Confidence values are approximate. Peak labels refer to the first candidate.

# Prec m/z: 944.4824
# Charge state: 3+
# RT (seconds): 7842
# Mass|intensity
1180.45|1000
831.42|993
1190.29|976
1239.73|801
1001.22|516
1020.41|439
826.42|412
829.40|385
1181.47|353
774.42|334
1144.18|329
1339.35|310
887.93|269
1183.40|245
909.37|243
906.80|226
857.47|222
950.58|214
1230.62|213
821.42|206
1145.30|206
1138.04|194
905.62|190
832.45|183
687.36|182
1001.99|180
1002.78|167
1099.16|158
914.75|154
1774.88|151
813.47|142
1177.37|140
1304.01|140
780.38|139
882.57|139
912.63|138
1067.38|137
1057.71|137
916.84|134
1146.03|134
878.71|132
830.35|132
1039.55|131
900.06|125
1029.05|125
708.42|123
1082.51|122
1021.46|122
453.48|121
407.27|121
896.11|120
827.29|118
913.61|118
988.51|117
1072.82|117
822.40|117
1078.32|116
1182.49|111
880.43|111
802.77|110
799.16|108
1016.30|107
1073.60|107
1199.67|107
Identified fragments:
ion	m/z
y6	687.36
y7	774.42
y8	831.42
y10	1057.71
y16^2	826.42
y17^2	906.80
b8	857.47
b9	1020.41
b10	1180.45
b14^2	802.77
b16	1774.88
b16^2	887.93
b18^2	1001.22
b22^2	1190.29
b23^2	1239.73
b25^2	1339.35
y8-H2O	813.47
y10-H2O	1039.55
b23-H2O^2	1230.62
b15-H2O^2 or a8	829.40
y8 isotope	832.45
b9 isotope	1021.46
b10 isotope	1181.47
First choice: EGILSDEIYC(+57.02)PPETAVLLGSYAVQAK(+8.01)
P(correct): 90%
Could also be: none
Calculated monoisotopic mass: 2830.4190 Da
Precursor error: +2.2 ppm
Backbone bonds with an ion: 11 of 25
From protein: Ezrin (EZR, P15311)
Protein positions: 108-133
Precursor neutral mass: 2830.425 Da
Residues the ladder does not order: E1-I8, P11-T14, A15-V16, Y21-A22, Q24-A25

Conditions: The sample was prepared from Homo sapiens. Conditions of this sample: strain: RPE-1; material: cell lysate; extract: GFP nanotrap immunoprecipitation; silac channels: GFP (light), GFP-SNX3 (medium), GFP-SNX12 (heavy). The peptides result from digestion with trypsin. Instrument: LTQ Orbitrap Velos (fragmentation by CID). Fragment tolerance: 0.5 m/z.